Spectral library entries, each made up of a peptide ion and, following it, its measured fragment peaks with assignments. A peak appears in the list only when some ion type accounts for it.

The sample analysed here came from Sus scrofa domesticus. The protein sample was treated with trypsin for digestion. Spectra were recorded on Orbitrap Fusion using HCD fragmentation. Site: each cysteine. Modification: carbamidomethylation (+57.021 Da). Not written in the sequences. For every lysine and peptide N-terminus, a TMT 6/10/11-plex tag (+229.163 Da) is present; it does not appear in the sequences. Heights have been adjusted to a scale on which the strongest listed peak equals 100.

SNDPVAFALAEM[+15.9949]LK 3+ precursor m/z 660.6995
    mz[102.0548]=7 immonium E
    mz[120.0806]=79 immonium F
    mz[230.1698]=97 tag ion
    mz[376.2754]=100 y(1)
    mz[431.2450]=4 b(2)
    mz[489.3593]=42 y(2)
    mz[546.2715]=68 b(3)
    mz[572.3958]=19 y(3)-CH4SO
    mz[636.3932]=10 y(3)
    mz[643.3239]=24 b(4)
    mz[701.4384]=21 y(4)-CH4SO
    mz[714.4012]=9 a(5)
    mz[742.3923]=36 b(5)
    mz[765.4353]=9 y(4)
    mz[772.4740]=27 y(5)-CH4SO
    mz[785.4334]=8 a(6)
    mz[813.4283]=90 b(6)
    mz[836.4720]=11 y(5)
    mz[885.5590]=11 y(6)-CH4SO
    mz[932.5042]=5 a(7)
    mz[960.4949]=15 b(7)
    mz[1031.5332]=19 b(8)
ID confidence: high, 99%

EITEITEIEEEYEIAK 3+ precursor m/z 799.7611
    mz[102.0548]=13 immonium E
    mz[136.0755]=30 immonium Y
    mz[230.1697]=74 tag ion
    mz[359.2122]=9 b(1)
    mz[376.2751]=100 y(1)
    mz[447.3119]=66 y(2)
    mz[472.2950]=5 b(2)
    mz[560.3953]=34 y(3)
    mz[573.3432]=7 b(3)
    mz[689.4365]=20 y(4)
    mz[702.3842]=38 b(4)
    mz[815.4675]=29 b(5)
    mz[852.4977]=15 y(5)
    mz[898.5058]=12 b(6)-H2O
    mz[916.5156]=14 b(6)
    mz[1027.5485]=11 b(7)-H2O
    mz[1045.5559]=48 b(7)
    mz[1158.6305]=12 b(8)
ID confidence: high, 99%

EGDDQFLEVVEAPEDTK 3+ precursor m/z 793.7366
    mz[120.0806]=51 immonium F
    mz[230.1698]=58 tag ion
    mz[300.1551]=11 internal VEA
    mz[342.1293]=7 internal PED
    mz[376.2754]=54 y(1)
    mz[390.2025]=6 internal FLE
    mz[409.7266]=17 y(5)^2
    mz[477.3230]=48 y(2)
    mz[531.2605]=9 b(3)
    mz[592.3499]=24 y(3)
    mz[646.2875]=22 b(4)
    mz[721.3922]=16 y(4)
    mz[774.3455]=79 b(5)
    mz[800.4357]=6 y(5)-H2O
    mz[818.4448]=100 y(5)
    mz[889.4818]=21 y(6)
    mz[893.4186]=10 a(6)
    mz[921.4137]=95 b(6)
    mz[1018.5220]=12 y(7)
    mz[1034.4979]=18 b(7)
    mz[1117.5894]=5 y(8)
    mz[1163.5392]=41 b(8)
    mz[1262.6041]=7 b(9)
    mz[1263.6078]=7 b(9) iso1
ID confidence: high, 99%

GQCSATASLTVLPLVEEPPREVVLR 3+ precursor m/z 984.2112
    mz[158.0923]=10 y(1)-NH3
    mz[175.1187]=55 y(1)
    mz[230.1699]=100 tag ion
    mz[287.1913]=6 b(1)
    mz[483.2978]=45 y(8)^2
    mz[547.2823]=7 a(3)
    mz[547.8194]=7 y(9)^2
    mz[575.2791]=6 b(3)
    mz[662.3115]=6 b(4)
    mz[733.3488]=11 b(5)
    mz[766.9406]=11 y(13)^2
    mz[905.4315]=11 b(7)
    mz[948.5566]=14 y(8)-NH3
    mz[965.5884]=8 y(8)
    mz[978.2034]=6 prec-H2O^3
    mz[978.5372]=17 prec-NH3^3
    mz[992.4616]=13 b(8)
    mz[1206.6053]=6 b(10)
    mz[1305.6754]=8 b(11)
    mz[1418.7535]=6 b(12)
ID confidence: high, 98%

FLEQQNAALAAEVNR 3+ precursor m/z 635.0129
    mz[101.0708]=15 immonium Q
    mz[102.0548]=8 immonium E
    mz[120.0806]=24 immonium F
    mz[157.1333]=10 internal AL-CO
    mz[158.0921]=18 y(1)-NH3
    mz[175.1187]=40 y(1)
    mz[185.1281]=8 internal AL
    mz[186.0870]=7 internal NA
    mz[201.0867]=6 internal AE
    mz[230.1699]=88 tag ion
    mz[243.1086]=8 internal QN
    mz[257.1242]=6 internal QQ
    mz[272.1354]=13 y(2)-NH3
    mz[289.1618]=6 y(2)
    mz[349.2442]=6 a(1)
    mz[371.2025]=7 y(3)-NH3
    mz[377.2386]=38 b(1)
    mz[388.2303]=22 y(3)
    mz[462.3277]=8 a(2)
    mz[490.3224]=82 b(2)
    mz[517.2775]=26 y(4)
    mz[588.3098]=42 y(5)
    mz[591.3705]=10 a(3)
    mz[619.3649]=100 b(3)
    mz[642.3214]=5 y(6)-NH3
    mz[659.3469]=86 y(6)
    mz[719.4280]=8 a(4)
    mz[729.4124]=12 b(4)-H2O
    mz[747.4236]=56 b(4)
    mz[772.4313]=65 y(7)
    mz[843.4666]=49 y(8)
    mz[875.4836]=25 b(5)
    mz[914.5042]=21 y(9)
    mz[989.5240]=10 b(6)
    mz[1028.5461]=10 y(10)
    mz[1060.5605]=6 b(7)
    mz[1114.5813]=6 b(8)-NH3
    mz[1131.5963]=6 b(8)
    mz[1132.6014]=6 b(8) iso1
ID confidence: high, 99%

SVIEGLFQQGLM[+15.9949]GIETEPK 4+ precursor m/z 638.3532
    mz[101.0706]=6 immonium Q
    mz[102.0547]=10 immonium E
    mz[120.0805]=49 immonium F
    mz[186.0870]=3 internal QG
    mz[203.1022]=3 internal ET-CO
    mz[205.0635]=3 internal M[+15.9949]G
    mz[213.0865]=5 internal ET-H2O
    mz[230.1696]=33 tag ion
    mz[231.0972]=3 internal ET
    mz[237.1673]=26 y(2)^2
    mz[243.1334]=4 internal IE
    mz[276.1338]=9 internal FQ
    mz[299.1716]=3 internal QGL
    mz[317.2022]=6 b(1)
    mz[318.1483]=5 internal GLM[+15.9949]
    mz[375.1677]=3 internal GLM[+15.9949]G
    mz[376.2752]=58 y(1)
    mz[388.2759]=3 a(2)
    mz[416.2705]=9 b(2)
    mz[473.3279]=100 y(2)
    mz[529.3540]=12 b(3)
    mz[584.3600]=5 y(3)-H2O
    mz[602.3705]=7 y(3)
    mz[630.4030]=2 a(4)
    mz[658.3962]=13 b(4)
    mz[703.4172]=7 y(4)
    mz[715.4176]=47 b(5)
    mz[800.5069]=11 a(6)
    mz[814.4548]=4 y(5)-H2O
    mz[828.5013]=40 b(6)
    mz[832.4603]=6 y(5)
    mz[975.5684]=13 b(7)
    mz[1103.6278]=7 b(8)
ID confidence: high, 99%